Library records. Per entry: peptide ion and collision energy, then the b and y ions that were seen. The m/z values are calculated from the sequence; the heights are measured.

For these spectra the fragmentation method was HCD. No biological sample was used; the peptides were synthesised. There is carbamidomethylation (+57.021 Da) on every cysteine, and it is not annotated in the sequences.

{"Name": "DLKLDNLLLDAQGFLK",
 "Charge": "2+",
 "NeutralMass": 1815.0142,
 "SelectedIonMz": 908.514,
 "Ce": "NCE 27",
 "peaks": [[147.113,23,"y1"],[229.118,8,"b2"],[260.197,38,"y2"],[357.213,38,"b3"],[407.265,15,"y3"],[464.287,46,"y4"],[470.297,85,"b4"],[585.324,62,"b5"],[592.345,15,"y5"],[663.382,77,"y6"],[699.367,15,"b6"],[778.409,69,"y7"],[794.459,100,"y14²⁺"],[812.451,31,"b7"],[851.001,62,"y15²⁺"],[891.493,92,"y8"],[925.535,23,"b8"],[1004.578,85,"y9"],[1038.619,15,"b9"],[1117.662,23,"y10"],[1153.646,23,"b10"],[1231.704,31,"y11"],[1346.731,62,"y12"],[1459.816,54,"y13"]]}

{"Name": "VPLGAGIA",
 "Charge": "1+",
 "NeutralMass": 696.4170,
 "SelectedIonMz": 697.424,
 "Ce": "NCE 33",
 "peaks": [[197.128,72,"b2"],[203.139,5,"y2"],[260.160,5,"y3"],[310.213,28,"b3"],[331.198,3,"y4"],[367.234,64,"b4"],[388.219,15,"y5"],[438.271,58,"b5"],[495.293,83,"b6"],[501.303,7,"y6"],[598.356,100,"y7"],[608.377,62,"b7"]]}

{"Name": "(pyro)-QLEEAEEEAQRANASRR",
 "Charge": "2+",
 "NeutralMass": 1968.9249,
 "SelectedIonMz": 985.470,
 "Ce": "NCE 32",
 "peaks": [[175.119,100,"y1"],[225.123,1,"b2"],[331.220,2,"y2"],[354.166,4,"b3"],[418.252,1,"y3"],[483.209,6,"b4"],[489.289,4,"y4"],[515.287,9,"y9²⁺"],[554.246,4,"b5"],[579.808,10,"y10²⁺"],[644.329,8,"y11²⁺"],[674.369,3,"y6"],[683.288,2,"b6"],[744.369,8,"y13²⁺"],[808.890,5,"y14²⁺"],[812.331,1,"b7"],[898.414,15,"b16²⁺"],[1296.570,2,"b11"],[1481.650,1,"b13"],[1552.687,1,"b14"],[1639.719,1,"b15"],[1795.821,10,"b16"]]}

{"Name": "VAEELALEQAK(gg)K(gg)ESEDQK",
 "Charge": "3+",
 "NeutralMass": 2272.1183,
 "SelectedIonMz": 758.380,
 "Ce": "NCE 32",
 "peaks": [[147.113,15,"y1"],[171.113,100,"b2"],[275.171,58,"y2"],[300.155,35,"b3"],[390.198,29,"y3"],[429.198,24,"b4"],[489.230,3,"y7²⁺"],[519.241,18,"y4"],[542.282,6,"b5"],[606.273,57,"y5"],[610.299,15,"y8²⁺"],[613.319,10,"b6"],[645.818,13,"y9²⁺"],[709.847,11,"y10²⁺"],[726.403,2,"b7"],[735.316,53,"y6"],[774.368,31,"y11²⁺"],[830.910,30,"y12²⁺"],[866.429,54,"y13²⁺"],[922.971,26,"y14²⁺"],[942.471,4,"b15²⁺"],[977.453,67,"y7"],[987.492,15,"y15²⁺"],[1052.014,10,"y16²⁺"],[1087.532,17,"y17²⁺"],[1219.591,40,"y8"],[1290.628,40,"y9"],[1418.687,17,"y10"],[1547.730,17,"y11"],[1660.814,9,"y12"]]}

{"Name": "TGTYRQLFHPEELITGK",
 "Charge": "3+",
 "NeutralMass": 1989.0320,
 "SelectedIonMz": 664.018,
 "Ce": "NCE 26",
 "peaks": [[147.113,12,"y1"],[204.134,20,"y2"],[305.182,23,"y3"],[410.719,1,"b7²⁺"],[418.266,1,"y4"],[443.748,74,"y8²⁺"],[484.253,4,"b8²⁺"],[512.277,16,"y9²⁺"],[531.350,2,"y5"],[552.783,100,"b9²⁺"],[585.811,2,"y10²⁺"],[642.353,2,"y11²⁺"],[660.393,8,"y6"],[665.831,7,"b11²⁺"],[706.383,2,"y12²⁺"],[707.347,1,"b6"],[730.352,19,"b12²⁺"],[786.894,42,"b13²⁺"],[789.435,4,"y7"],[820.431,7,"b7"],[843.436,39,"b14²⁺"],[886.488,98,"y8"],[893.960,17,"b15²⁺"],[922.471,13,"b16²⁺"],[967.500,40,"b8"],[1023.547,7,"y9"],[1104.558,39,"b9"]]}

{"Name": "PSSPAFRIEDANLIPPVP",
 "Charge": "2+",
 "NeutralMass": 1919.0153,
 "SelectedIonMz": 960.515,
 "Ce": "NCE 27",
 "peaks": [[312.192,3,"y3"],[409.245,100,"y4"],[643.312,4,"b12²⁺"],[699.854,7,"b13²⁺"],[756.396,3,"b14²⁺"],[804.923,3,"b15²⁺"],[853.449,1,"b16²⁺"],[902.983,4,"b17²⁺"],[1100.537,3,"b10"],[1398.701,3,"b13"],[1511.785,51,"b14"]]}